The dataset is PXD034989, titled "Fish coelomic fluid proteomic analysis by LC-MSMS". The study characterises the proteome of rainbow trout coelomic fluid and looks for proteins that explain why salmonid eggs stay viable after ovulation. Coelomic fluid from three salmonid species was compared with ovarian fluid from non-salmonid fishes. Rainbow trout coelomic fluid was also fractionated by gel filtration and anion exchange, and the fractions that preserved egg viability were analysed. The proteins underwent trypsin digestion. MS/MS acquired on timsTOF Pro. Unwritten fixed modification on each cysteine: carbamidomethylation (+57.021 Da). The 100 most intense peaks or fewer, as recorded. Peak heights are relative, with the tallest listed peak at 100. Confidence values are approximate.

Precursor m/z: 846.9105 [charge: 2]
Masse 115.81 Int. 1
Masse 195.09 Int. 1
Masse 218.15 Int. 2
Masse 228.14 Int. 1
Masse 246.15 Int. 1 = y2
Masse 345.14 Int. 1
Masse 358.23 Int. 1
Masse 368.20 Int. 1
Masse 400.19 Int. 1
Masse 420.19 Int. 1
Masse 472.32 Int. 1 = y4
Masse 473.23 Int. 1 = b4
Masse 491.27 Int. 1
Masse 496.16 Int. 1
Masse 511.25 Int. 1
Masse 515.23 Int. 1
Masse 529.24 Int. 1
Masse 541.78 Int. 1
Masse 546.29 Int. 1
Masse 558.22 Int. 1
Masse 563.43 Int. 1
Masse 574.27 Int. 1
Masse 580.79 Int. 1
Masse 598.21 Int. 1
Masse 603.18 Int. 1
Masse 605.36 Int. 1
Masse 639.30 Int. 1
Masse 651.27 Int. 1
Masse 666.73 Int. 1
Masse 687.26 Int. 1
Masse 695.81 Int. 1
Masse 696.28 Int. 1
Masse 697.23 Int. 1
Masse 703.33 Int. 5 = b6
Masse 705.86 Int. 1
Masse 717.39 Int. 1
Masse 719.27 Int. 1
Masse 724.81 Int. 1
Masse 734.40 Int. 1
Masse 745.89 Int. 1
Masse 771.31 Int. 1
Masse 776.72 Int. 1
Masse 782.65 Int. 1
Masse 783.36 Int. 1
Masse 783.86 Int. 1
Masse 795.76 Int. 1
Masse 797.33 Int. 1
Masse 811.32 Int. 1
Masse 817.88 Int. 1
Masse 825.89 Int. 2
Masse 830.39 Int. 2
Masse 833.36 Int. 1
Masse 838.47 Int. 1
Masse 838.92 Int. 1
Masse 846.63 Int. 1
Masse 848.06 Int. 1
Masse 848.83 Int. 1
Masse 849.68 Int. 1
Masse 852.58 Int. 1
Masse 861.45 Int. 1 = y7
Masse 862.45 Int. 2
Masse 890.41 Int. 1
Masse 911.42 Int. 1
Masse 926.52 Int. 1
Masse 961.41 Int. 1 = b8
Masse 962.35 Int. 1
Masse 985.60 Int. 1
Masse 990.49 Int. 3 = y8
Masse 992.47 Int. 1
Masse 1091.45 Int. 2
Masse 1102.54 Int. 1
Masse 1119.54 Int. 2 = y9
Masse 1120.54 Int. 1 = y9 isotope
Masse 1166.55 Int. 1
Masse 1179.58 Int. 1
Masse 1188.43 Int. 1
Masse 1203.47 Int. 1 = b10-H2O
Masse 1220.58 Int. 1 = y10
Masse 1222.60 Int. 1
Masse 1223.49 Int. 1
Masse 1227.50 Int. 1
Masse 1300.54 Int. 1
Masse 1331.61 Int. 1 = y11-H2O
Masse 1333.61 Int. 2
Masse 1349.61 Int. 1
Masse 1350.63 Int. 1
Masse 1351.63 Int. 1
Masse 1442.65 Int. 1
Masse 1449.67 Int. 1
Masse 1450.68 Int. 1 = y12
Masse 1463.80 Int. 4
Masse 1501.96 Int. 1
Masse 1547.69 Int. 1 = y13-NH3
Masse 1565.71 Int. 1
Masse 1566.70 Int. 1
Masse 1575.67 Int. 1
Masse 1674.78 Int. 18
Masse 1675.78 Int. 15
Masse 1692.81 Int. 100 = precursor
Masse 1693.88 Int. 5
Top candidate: KNTETEEEEMLLAR
Confidence in the match: 45%
Lower-ranked matches: KNTETEEEEMILAR, 45%